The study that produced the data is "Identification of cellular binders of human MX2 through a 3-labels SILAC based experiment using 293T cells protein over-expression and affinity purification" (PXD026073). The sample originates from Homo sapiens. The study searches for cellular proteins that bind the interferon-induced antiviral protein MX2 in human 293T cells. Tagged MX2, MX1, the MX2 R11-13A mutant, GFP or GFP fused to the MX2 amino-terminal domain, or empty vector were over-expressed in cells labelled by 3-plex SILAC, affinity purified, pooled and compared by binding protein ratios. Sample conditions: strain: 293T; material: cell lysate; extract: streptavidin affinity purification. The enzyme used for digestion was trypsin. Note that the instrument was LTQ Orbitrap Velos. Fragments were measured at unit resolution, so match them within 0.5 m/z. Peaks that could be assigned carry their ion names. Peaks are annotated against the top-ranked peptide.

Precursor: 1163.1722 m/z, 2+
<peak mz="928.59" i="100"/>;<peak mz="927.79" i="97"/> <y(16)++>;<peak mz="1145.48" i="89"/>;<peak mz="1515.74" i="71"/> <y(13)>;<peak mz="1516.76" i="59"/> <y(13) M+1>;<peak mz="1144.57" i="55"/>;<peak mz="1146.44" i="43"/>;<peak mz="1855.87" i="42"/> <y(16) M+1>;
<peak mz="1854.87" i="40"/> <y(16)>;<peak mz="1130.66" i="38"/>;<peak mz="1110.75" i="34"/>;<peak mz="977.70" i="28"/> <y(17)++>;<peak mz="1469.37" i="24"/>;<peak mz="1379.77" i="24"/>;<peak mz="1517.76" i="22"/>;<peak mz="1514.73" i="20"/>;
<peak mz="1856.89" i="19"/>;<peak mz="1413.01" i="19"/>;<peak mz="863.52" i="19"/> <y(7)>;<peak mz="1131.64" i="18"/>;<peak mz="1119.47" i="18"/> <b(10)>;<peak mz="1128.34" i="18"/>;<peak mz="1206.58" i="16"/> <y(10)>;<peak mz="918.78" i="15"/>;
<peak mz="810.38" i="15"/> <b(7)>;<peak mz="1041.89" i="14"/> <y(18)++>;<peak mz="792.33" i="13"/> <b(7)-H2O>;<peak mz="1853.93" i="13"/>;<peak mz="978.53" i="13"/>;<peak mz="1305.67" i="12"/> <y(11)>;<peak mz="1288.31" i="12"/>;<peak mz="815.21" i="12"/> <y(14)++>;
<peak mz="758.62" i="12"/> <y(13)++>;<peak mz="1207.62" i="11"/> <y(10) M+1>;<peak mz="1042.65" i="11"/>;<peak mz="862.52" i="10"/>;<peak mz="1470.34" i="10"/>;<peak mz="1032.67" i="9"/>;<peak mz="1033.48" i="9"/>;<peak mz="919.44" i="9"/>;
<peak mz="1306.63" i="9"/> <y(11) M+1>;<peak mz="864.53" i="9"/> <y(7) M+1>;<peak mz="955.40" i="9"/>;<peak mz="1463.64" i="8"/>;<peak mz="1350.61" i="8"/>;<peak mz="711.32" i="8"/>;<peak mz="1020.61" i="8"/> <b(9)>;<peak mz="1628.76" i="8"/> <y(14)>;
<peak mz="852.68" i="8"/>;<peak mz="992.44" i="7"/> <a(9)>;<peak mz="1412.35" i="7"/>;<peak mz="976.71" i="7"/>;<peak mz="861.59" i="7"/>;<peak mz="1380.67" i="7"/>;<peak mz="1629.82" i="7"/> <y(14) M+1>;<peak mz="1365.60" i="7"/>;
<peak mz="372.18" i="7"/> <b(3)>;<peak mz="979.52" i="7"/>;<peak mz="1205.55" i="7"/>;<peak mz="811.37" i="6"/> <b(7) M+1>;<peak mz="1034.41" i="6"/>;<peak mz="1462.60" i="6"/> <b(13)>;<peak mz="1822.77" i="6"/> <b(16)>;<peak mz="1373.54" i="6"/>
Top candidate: IEEVPELPLVVEDK(+4)VEGYK(+4)K(+4) (0.99)
Formula: C106H161[2H]12N23O34
Calculated monoisotopic mass: 2324.3269 Da
Precursor mass error: +1.3 ppm
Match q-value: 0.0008
From protein: Large ribosomal subunit protein uL4 (RPL4, P36578)
Residues: 144-163
Residues whose order the peaks leave open: I1-E2, P5-E6, P8-L9, V11-D13, K14-E16, G17-K20